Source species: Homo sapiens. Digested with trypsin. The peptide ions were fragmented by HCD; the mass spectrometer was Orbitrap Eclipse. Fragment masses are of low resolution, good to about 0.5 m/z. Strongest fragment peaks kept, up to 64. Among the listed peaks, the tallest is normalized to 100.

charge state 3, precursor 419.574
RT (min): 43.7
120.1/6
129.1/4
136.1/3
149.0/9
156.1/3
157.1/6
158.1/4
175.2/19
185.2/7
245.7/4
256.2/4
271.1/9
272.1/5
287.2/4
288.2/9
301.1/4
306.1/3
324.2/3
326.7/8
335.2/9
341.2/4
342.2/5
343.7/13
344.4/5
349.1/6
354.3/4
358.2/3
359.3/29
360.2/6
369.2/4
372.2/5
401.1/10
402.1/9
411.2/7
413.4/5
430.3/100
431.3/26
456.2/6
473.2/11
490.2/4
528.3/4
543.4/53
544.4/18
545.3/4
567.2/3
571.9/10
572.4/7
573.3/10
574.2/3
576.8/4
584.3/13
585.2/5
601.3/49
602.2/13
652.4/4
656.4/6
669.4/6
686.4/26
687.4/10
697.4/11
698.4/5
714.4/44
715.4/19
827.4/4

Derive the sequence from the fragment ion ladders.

Precursor m/z = 419.574, charge = 3+, neutral mass = 1255.700 Da.

From the C-terminus, the y series, with water plus one proton (19.018) as its origin:
y1 175.2: +156.2 = R
y2 288.2: +113.0 = L/I
y3 359.3: +71.1 = A
y4 430.3: +71.0 = A
y5 543.4: +113.1 = L/I
y6 656.4: +113.0 = L/I
Whole peptide (MH+) minus the last y ion: 600.3 = a gap that this step does not resolve

In the b series, reading runs from the N-terminus and begins at a proton (1.007):
b 358.2: +357.2 = a gap that this step does not resolve
b 473.2: +115.0 = D
b 601.3: +128.1 = K/Q
b 714.4: +113.1 = L/I
b 827.4: +113.0 = L/I

These singly charged ions give only part of the sequence: <gap 357.2>D(K/Q)LLAALR. L stands for leucine or isoleucine, which have the same mass.

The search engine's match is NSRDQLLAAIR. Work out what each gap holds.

357.2 = NSR (calculated 357.176)
Whole peptide: calculated 1255.700 Da, measured 1255.700.

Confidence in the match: 99%
Fragment assignments:
m/z 157.1: y1-H2O+
m/z 175.2: y1+
m/z 271.1: y2-NH3+
m/z 288.2: y2+
m/z 342.2: y3-NH3+
m/z 358.2: b3+
m/z 359.3: y3+
m/z 360.2: y3+ isotope
m/z 430.3: y4+
m/z 431.3: y4+ isotope
m/z 456.2: b4-NH3+
m/z 473.2: b4+
m/z 543.4: y5+
m/z 544.4: y5+ isotope
m/z 571.9: y10++
m/z 584.3: b5-NH3+
m/z 585.2: b5-NH3+ isotope
m/z 601.3: b5+
m/z 602.2: b5+ isotope
m/z 656.4: y6+
m/z 697.4: b6-NH3+
m/z 698.4: b6-NH3+ isotope
m/z 714.4: b6+
m/z 715.4: b6+ isotope
m/z 827.4: b7+